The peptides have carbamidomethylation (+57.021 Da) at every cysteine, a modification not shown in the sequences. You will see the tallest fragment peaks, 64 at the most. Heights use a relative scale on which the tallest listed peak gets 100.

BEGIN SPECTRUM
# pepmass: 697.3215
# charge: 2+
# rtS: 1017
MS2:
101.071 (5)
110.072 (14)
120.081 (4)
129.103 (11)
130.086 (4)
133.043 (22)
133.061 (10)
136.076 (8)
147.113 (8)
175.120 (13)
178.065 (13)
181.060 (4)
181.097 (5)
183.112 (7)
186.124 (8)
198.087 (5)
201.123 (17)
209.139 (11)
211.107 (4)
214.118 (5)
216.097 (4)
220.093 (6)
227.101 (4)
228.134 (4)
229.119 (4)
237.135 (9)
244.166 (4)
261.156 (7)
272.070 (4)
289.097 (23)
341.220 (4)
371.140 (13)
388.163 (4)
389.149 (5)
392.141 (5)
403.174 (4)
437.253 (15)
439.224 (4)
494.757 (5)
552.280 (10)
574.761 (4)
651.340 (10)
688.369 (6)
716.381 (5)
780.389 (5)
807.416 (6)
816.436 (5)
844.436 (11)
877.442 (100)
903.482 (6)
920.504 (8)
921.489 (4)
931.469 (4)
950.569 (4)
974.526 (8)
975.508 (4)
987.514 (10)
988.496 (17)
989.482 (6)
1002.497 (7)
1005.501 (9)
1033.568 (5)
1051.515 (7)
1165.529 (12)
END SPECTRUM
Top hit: EVCQPEVDYVR 0.99
PTMs: only the fixed ones
Precursor mass error: -4.2 ppm
Cleavages seen: 8 of 10
From protein: Cyclic di-GMP phosphodiesterase CdgJ (cdgJ, Q9KVK6)
Protein's organism: Vibrio cholerae
Order taken from the database: E1-V2, Y9-V10
Annotation:
ion	m/z
Imm-Q	101.071
Imm-C(cam)	133.043
Imm-Y	136.076
y1	175.120
a2	201.123
b2-H2O	211.107
internal PE	227.101
b2	229.119
internal CQ	289.097
b3-H2O	371.140
internal VCQ	388.163
b3	389.149
y3	437.253
y7++	439.224
y4	552.280
y9-NH3++	574.761
y5	651.340
y6	780.389
y7	877.442
y8	1005.501
y9	1165.529

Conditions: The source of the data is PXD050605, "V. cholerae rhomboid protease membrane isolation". Sampled organism(s): Vibrio cholerae O1 biovar El Tor str. N16961. Recorded for this sample: strain: N16961; material: membrane fraction; fraction: gel band 10. Digested with trypsin. Mass spectrometer used: Orbitrap Fusion Lumos.